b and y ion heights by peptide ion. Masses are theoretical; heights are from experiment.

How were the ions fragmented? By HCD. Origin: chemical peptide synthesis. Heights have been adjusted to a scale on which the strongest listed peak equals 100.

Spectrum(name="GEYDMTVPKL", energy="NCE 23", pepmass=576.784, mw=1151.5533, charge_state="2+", mz=[132.102, 187.071, 260.197, 350.135, 357.250, 456.318, 465.162, 483.752, 557.366, 596.202, 688.406, 697.250, 796.318, 803.433, 893.371, 966.496], height=[2, 30, 9, 8, 100, 14, 8, 29, 21, 6, 20, 7, 14, 34, 2, 47], assignment=["y1", "b2", "y2", "b3", "y3", "y4", "b4", "y8 2+", "y5", "b5", "y6", "b6", "b7", "y7", "b8", "y8"])

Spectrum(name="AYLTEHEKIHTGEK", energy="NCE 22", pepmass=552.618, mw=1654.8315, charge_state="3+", mz=[147.113, 235.108, 348.192, 539.786, 604.307, 654.831, 711.373, 755.370, 792.904], height=[1, 15, 3, 3, 5, 33, 100, 5, 10], assignment=["y1", "b2", "b3", "y9 2+", "y10 2+", "y11 2+", "y12 2+", "b13 2+", "y13 2+"])

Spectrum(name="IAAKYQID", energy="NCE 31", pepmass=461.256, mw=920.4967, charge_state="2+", mz=[134.045, 185.128, 247.129, 256.166, 375.187, 384.261, 538.251, 547.324, 666.346, 675.382, 737.383, 788.466, 808.420], height=[30, 60, 21, 5, 12, 8, 10, 14, 20, 100, 80, 4, 78], assignment=["y1", "b2", "y2", "b3", "y3", "b4", "y4", "b5", "y5", "b6", "y6", "b7", "y7"])

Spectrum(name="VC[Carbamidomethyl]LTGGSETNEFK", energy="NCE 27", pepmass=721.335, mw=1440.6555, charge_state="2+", mz=[147.113, 260.106, 294.181, 373.190, 423.224, 474.238, 531.260, 537.267, 591.786, 638.314, 671.801, 767.357, 854.389, 911.411, 968.432, 1069.480, 1148.489, 1182.564, 1342.594], height=[5, 91, 11, 25, 5, 14, 2, 6, 6, 9, 20, 6, 8, 23, 71, 100, 1, 88, 2], assignment=["y1", "b2", "y2", "b3", "y3", "b4", "b5", "y4", "y11 2+", "y5", "y12 2+", "y6", "y7", "y8", "y9", "y10", "b11", "y11", "y12"])

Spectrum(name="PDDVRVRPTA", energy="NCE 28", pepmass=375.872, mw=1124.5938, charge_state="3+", mz=[213.087, 288.155, 328.114, 399.751, 444.257, 457.264, 514.778, 543.325], height=[3, 2, 17, 100, 1, 15, 84, 3], assignment=["b2", "y3", "b3", "y7 2+", "y4", "y8 2+", "y9 2+", "y5"])

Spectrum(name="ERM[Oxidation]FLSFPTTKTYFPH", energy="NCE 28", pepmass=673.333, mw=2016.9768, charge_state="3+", mz=[156.077, 253.130, 390.689, 396.706, 400.198, 447.229, 464.223, 497.753, 546.280, 563.261, 580.255, 619.814, 664.309, 693.339, 719.872, 728.369, 780.371, 792.404, 793.406, 809.900, 883.435, 893.452, 927.439, 931.961, 994.499, 1091.552, 1125.540, 1226.587], height=[63, 100, 11, 4, 15, 11, 4, 4, 100, 11, 11, 11, 41, 26, 7, 15, 48, 22, 7, 15, 19, 22, 100, 7, 19, 37, 11, 7], assignment=["y1", "y2", "b6 2+", "y6 2+", "y3", "y7 2+", "b7 2+", "y8 2+", "y9 2+", "y4", "b4", "y10 2+", "y5", "b5", "y12 2+", "b12 2+", "b6", "y6", "y13 2+", "b13 2+", "b14 2+", "y7", "b7", "b15 2+", "y8", "y9", "b9", "b10"])

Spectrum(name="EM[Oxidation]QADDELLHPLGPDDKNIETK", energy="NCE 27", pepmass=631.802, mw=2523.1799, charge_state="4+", mz=[147.113, 248.160, 277.085, 366.716, 424.230, 488.588, 530.269, 558.780, 563.977, 604.330, 645.334, 663.849, 683.676, 707.355, 732.378, 750.041, 788.920, 845.462, 847.452, 967.497, 1025.010, 1116.553], height=[34, 55, 19, 21, 60, 7, 5, 31, 7, 24, 31, 100, 93, 83, 55, 33, 33, 24, 9, 12, 21, 10], assignment=["y1", "y2", "b2", "y6 2+", "y7 2+", "y13 3+", "y9 2+", "y10 2+", "y15 3+", "y5", "y17 3+", "y12 2+", "y18 3+", "y19 3+", "y13 2+", "y20 3+", "y14 2+", "y15 2+", "y7", "y17 2+", "y18 2+", "y10"])

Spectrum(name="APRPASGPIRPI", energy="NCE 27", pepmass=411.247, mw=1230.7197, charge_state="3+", mz=[169.097, 211.629, 229.155, 247.148, 290.664, 298.200, 319.174, 325.198, 326.711, 367.701, 370.227, 385.256, 422.251, 454.272, 493.288, 498.340, 502.293, 532.322, 580.320, 580.849, 595.393, 637.342, 652.414, 739.446, 907.536], height=[3, 4, 6, 5, 7, 100, 7, 6, 16, 2, 1, 24, 4, 2, 24, 47, 4, 15, 17, 67, 49, 40, 18, 6, 2], assignment=["b2", "b4 2+", "y2", "b5 2+", "b6 2+", "y5 2+", "b7 2+", "b3", "y6 2+", "b8 2+", "y7 2+", "y3", "b4", "y9 2+", "b5", "y4", "b10 2+", "y10 2+", "b6", "y11 2+", "y5", "b7", "y6", "y7", "y9"])

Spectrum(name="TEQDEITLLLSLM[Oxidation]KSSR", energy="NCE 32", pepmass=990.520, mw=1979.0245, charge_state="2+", mz=[175.119, 231.098, 262.151, 349.183, 359.156, 474.183, 477.278, 582.344, 603.226, 624.313, 632.868, 689.410, 716.310, 737.397, 753.932, 811.445, 817.357, 824.429, 875.474, 903.464, 930.441, 937.514, 939.996, 1043.526, 1050.598, 1163.682, 1264.729, 1377.813, 1506.856, 1621.883], height=[17, 40, 10, 24, 31, 40, 24, 3, 59, 21, 7, 3, 21, 17, 7, 7, 19, 88, 16, 2, 17, 100, 3, 12, 81, 45, 95, 31, 10, 10], assignment=["y1", "b2", "y2", "y3", "b3", "b4", "y4", "y10 2+", "b5", "y5", "y11 2+", "y12 2+", "b6", "y6", "y13 2+", "y14 2+", "b7", "y7", "y15 2+", "b16 2+", "b8", "y8", "y16 2+", "b9", "y9", "y10", "y11", "y12", "y13", "y14"])

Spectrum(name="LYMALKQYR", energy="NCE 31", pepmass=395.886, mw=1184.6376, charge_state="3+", mz=[175.119, 277.155, 297.672, 338.182, 354.214, 389.732, 455.252, 466.241, 536.784, 594.336, 707.420, 778.457, 909.497], height=[15, 7, 12, 14, 18, 33, 36, 49, 15, 77, 56, 100, 14], assignment=["y1", "b2", "y4 2+", "y2", "y5 2+", "y6 2+", "y7 2+", "y3", "y8 2+", "y4", "y5", "y6", "y7"])

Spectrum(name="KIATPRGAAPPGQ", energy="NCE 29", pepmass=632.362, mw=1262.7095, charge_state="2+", mz=[147.076, 204.098, 242.186, 301.151, 313.223, 398.203, 414.271, 433.764, 469.241, 482.290, 530.817, 559.327, 568.315, 667.425, 795.484, 850.453, 866.521, 963.573, 1022.538, 1117.648, 1135.622], height=[27, 2, 10, 23, 5, 100, 5, 4, 5, 30, 16, 14, 4, 1, 5, 26, 64, 9, 46, 8, 15], assignment=["y1", "y2", "b2", "y3", "b3", "y4", "b4", "b9 2+", "y5", "b10 2+", "b11 2+", "b12 2+", "y12 2+", "b6", "b8", "y9", "b9", "b10", "y11", "b12", "y12"])

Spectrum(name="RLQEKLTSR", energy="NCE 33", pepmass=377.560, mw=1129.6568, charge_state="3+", mz=[175.119, 199.629, 262.151, 270.192, 363.199, 367.214, 384.740, 398.251, 476.283, 527.294, 604.378, 655.389, 733.420], height=[41, 2, 16, 27, 100, 3, 13, 40, 100, 47, 14, 34, 5], assignment=["y1", "b3 2+", "y2", "b2", "y3", "y6 2+", "b6 2+", "b3", "y4", "b4", "y5", "b5", "y6"])

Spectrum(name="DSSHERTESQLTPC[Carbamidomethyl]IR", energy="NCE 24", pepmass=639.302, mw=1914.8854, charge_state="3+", mz=[175.119, 203.066, 273.147, 288.203, 323.671, 407.178, 427.157, 448.234, 471.699, 487.758, 515.215, 545.286, 556.200, 579.245, 635.787, 646.334, 680.854, 686.310, 712.301, 745.375, 759.418, 813.904, 814.852, 857.420, 871.394, 887.477, 900.937, 942.391, 974.509, 1029.423, 1157.482, 1270.566, 1371.614], height=[4, 4, 20, 2, 10, 2, 5, 2, 17, 3, 12, 100, 4, 82, 92, 66, 13, 60, 1, 30, 34, 21, 3, 13, 1, 6, 2, 7, 7, 4, 6, 3, 3], assignment=["y1", "b2", "y4 2+", "y2", "y5 2+", "b7 2+", "b4", "y3", "b8 2+", "y8 2+", "b9 2+", "y4", "b5", "b10 2+", "b11 2+", "y5", "y11 2+", "b12 2+", "b6", "y12 2+", "y6", "y13 2+", "b14 2+", "y14 2+", "b15 2+", "y7", "y15 2+", "b8", "y8", "b9", "b10", "b11", "b12"])